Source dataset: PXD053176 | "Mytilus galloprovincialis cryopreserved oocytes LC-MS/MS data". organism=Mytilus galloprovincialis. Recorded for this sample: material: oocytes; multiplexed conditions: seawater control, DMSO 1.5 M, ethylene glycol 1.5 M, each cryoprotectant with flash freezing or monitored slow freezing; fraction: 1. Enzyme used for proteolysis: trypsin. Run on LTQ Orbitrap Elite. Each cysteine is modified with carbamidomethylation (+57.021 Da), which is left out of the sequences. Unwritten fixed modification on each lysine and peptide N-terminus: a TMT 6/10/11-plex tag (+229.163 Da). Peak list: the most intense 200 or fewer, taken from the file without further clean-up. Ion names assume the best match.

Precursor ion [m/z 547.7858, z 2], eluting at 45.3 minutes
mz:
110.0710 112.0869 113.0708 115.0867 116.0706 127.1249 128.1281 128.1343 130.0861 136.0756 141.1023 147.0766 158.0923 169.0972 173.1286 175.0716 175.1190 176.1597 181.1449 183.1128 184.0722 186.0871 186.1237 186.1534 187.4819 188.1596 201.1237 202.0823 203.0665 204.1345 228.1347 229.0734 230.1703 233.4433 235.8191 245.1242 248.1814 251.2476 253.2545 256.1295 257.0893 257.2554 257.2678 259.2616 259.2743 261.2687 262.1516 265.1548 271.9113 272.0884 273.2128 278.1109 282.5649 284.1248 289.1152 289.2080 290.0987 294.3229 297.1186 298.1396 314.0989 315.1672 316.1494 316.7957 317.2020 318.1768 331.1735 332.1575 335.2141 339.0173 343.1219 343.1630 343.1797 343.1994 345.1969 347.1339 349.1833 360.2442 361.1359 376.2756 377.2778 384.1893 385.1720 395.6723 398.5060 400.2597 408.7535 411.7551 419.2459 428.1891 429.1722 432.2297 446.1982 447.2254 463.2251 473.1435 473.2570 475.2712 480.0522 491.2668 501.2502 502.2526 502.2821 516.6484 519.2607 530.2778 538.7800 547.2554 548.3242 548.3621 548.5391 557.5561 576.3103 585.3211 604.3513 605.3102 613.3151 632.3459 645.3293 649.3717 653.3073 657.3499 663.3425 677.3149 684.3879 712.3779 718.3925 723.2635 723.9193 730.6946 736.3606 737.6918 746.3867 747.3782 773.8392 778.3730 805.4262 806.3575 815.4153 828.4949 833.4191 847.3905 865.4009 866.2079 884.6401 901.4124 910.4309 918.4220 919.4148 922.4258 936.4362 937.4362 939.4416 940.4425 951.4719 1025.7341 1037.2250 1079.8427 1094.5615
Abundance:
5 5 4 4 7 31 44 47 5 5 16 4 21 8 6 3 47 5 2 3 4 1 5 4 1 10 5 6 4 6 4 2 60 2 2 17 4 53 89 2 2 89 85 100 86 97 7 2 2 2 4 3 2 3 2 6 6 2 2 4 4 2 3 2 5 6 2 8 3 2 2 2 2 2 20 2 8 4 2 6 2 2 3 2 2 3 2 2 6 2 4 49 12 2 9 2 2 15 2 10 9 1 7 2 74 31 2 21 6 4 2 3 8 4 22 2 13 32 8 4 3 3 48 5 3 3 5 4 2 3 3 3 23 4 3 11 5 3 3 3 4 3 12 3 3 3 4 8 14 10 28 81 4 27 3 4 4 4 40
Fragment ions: 175.1190: y1 +R; 262.1516: y2 +S; 349.1833: y3 +S; 463.2251: y4 +N; 576.3103: y5 +I; 663.3425: y6 +S; 778.3730: y7 +D; 317.2020: b1 +S; 432.2297: b2 +D; 519.2607: b3 +S; 632.3459: b4 +I; 746.3867: b5 +N; 833.4191: b6 +S; 158.0923: y1-NH3; 245.1242: y2-NH3; 331.1735: y3-H2O; 332.1575: y3-NH3; 446.1982: y4-NH3; 645.3293: y6-H2O; 501.2502: b3-H2O; 815.4153: b6-H2O; 289.2080: a1; 491.2668: a3; 604.3513: a4; 718.3925: a5; 805.4262: a6; 538.7800: p-H2O²⁺; 1094.5615: p; 289.1152: int NSS; 298.1396: int DSI-H2O; 315.1672: int SIN; 316.1494: int DSI; 112.0869: Imm-R-NH3; 230.1703: tag ion; 127.1249: reporter ion; 128.1281: reporter ion; 128.1343: reporter ion; 502.2526: b3-H2O M+1
Candidates:
  SDSINSSR, 99%
Formula: C40[13C]4H76N13[15N]O18
Mass error: +0.4 ppm
Explained intensity: 36%
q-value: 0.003
Protein match: peptidylprolyl isomerase (MGAL_10B054611, A0A8B6D5D3)
Protein positions: 410-417
Organism: Mytilus galloprovincialis